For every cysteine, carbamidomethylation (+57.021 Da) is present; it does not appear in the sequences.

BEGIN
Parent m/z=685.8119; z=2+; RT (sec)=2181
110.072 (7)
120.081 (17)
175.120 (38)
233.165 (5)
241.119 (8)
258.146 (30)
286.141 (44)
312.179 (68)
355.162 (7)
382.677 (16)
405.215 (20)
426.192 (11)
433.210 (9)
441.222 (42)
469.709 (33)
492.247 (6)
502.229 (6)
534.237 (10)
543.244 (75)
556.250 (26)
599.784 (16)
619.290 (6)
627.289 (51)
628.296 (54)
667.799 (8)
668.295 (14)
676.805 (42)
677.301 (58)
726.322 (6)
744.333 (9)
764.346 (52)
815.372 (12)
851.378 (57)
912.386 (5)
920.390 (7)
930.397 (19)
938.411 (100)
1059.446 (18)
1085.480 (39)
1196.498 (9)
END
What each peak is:
mz,ion
175.120,y1 +R
312.179,y2 +H
441.222,y3 +E
556.250,y4 +D
627.289,y5 +A
764.346,y6 +H
382.677,y6^2
851.378,y7 +S
426.192,y7^2
938.411,y8 +S
469.709,y8^2
1085.480,y9 +F
543.244,y9^2
599.784,y10^2 +L
628.296,y11^2 +G
286.141,b3 +N[+0.9840]GL
433.210,b4 +F
744.333,b7 +SSH
815.372,b8 +A
930.397,b9 +D
1059.446,b10 +E
1196.498,b11 +H
534.237,y9-H2O^2
619.290,y11-H2O^2
502.229,b5-H2O
726.322,b7-H2O
912.386,b9-H2O
258.146,a3
405.215,a4
676.805,prec-H2O^2
677.301,prec-NH3^2
110.072,imm. H
120.081,imm. F
Likeliest peptide: N[+0.9840]GLFSSHADEHR
Est. probability: 99%
Mods: deamidation on N1
Molecular formula: C57H83N19O21
Precursor error: +5.9 ppm
Bonds covered: 11 of 11
Organism: Homo sapiens
Observed mass: 1369.609 Da
Order not shown by the fragments: none

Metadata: Species: Homo sapiens. The proteins were cleaved with trypsin. MS/MS fragmentation: HCD.